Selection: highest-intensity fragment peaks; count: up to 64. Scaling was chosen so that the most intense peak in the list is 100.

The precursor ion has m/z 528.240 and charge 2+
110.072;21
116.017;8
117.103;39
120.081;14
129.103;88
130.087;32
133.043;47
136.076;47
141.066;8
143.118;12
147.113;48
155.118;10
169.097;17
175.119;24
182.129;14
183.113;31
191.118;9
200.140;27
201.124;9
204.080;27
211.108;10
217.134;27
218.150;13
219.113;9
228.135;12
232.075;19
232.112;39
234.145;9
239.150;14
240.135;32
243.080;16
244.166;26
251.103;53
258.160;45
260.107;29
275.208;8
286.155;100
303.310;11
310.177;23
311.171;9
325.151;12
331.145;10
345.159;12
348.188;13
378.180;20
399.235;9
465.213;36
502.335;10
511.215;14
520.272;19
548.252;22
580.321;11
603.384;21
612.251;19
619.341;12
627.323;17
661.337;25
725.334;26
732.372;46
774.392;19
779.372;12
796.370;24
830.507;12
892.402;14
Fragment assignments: 129.103: y1-H2O, 130.087: y1-NH3, 133.043: imm(C(cam)), 147.113: y1, 200.140: y2-H2O, 201.124: y2-NH3, 218.150: y2, 232.112: a2, 260.107: b2, 331.145: b3, 345.159: internal C(+57.02)AL, 378.180: y3, 465.213: y4, 548.252: y5-CH4SO, 612.251: y5, 661.337: y6-CH4SO, 725.334: y6, 732.372: y7-CH4SO, 796.370: y7, 892.402: y8-CH4SO
Candidate: VC(+57.02)ALM(+15.99)SC(+57.02)AK (99%)
Modified residues: carbamidomethylation on C2, oxidation on M5 and carbamidomethylation on C7
Explained intensity: 40%
Bonds covered: 7 of 8
Precursor neutral mass: 1054.465 Da
Order not shown by the fragments: V1-C2
Likely interfering peptide: DYC(+57.02)VTANSK (2+), giving 234.145: y2, 348.188: y3, 520.272: y5, 619.341: y6, 779.372: y7

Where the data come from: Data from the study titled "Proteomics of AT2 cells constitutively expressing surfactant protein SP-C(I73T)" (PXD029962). Taxonomy: Mus musculus. The protein sample was treated with trypsin for digestion. Note that the data were acquired on Q Exactive HF with HCD fragmentation.